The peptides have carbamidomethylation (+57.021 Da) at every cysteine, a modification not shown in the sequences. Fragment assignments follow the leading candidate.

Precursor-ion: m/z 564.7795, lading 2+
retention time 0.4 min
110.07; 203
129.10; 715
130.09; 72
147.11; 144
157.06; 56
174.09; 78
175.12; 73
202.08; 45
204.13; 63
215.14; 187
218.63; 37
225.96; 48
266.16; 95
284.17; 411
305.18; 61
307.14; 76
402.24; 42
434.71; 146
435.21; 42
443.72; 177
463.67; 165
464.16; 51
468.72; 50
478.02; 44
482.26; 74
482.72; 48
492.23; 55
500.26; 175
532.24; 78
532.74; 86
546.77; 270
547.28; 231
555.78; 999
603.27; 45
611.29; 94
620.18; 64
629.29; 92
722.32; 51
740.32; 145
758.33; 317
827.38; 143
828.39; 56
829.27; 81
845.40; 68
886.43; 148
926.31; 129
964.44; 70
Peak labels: 147.11 = y1; 284.17 = y2; 629.29 = y5; 758.33 = y6; 886.43 = y7; 443.72 = y7++; 500.26 = y8++; 845.40 = b7; 129.10 = y1-H2O; 130.09 = y1-NH3; 266.16 = y2-H2O; 611.29 = y5-H2O; 740.32 = y6-H2O; 434.71 = y7-H2O++; 435.21 = y7-NH3++; 482.26 = b4-H2O; 827.38 = b7-H2O; 964.44 = b8-H2O; 482.72 = b8-H2O++; 215.14 = a2; 555.78 = prec-H2O++; 110.07 = imm(H)
ID: ELKEETDHK (prob. 99%)
Modified residues: none | Chemical formula: C47H77N13O19 | Monoisotopic mass: 1127.5459 Da | Matched intensity: 69% | Backbone bonds with an ion: 6 of 8 | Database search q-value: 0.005 | Residues whose order the peaks leave open: E5-D7

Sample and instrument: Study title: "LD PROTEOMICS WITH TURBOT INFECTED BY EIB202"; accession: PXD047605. The sample was prepared from Scophthalmus maximus. Sample details: material: liver lipid droplets; time: 48 hours post-injection; treatment: PBS injection (control). Proteolysis was carried out with trypsin. Acquisition: HCD on Q Exactive HF.